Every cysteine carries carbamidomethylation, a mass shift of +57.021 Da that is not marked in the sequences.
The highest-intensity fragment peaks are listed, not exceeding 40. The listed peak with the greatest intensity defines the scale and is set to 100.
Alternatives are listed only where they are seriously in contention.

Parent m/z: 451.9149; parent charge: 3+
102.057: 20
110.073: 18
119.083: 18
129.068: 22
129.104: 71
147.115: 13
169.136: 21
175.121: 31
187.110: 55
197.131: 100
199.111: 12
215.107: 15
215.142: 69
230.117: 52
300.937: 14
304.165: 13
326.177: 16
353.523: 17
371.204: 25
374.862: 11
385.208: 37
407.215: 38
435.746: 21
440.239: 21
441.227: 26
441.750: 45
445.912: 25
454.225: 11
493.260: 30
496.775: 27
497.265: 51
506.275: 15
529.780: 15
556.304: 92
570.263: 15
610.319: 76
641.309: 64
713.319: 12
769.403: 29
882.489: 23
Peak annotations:
a1: 102.057
immonium H: 110.073
y1: 175.121
a2: 215.142
int. TQ: 230.117
y2: 304.165
b3-H2O: 326.177
y9^3: 371.204
y6^2: 385.208
y3: 441.227
y7^2: 441.750
p-H2O^3: 445.912
y8-H2O^2: 496.775
y8-NH3^2: 497.265
y9^2: 556.304
y4: 570.263
y5: 641.309
y6: 769.403
y7: 882.489
Best candidate: EITQLKAEHER
P(correct): 0.99
Lower-ranked matches: -
Precursor error: +13.3 ppm
Share of listed intensity explained: 53%
Bond coverage: 8 of 10
Source protein: Cell cycle protein GpsB (gpsB, A0AAW8RD14)
Position in protein: 45-55
Organism: Carnobacterium divergens
Stretches of unproven order: E1-I2, T3-Q4

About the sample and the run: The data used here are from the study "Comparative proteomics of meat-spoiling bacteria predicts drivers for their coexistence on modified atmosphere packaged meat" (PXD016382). Digestion: trypsin. Which instrument and fragmentation? Q Exactive HF-X and HCD.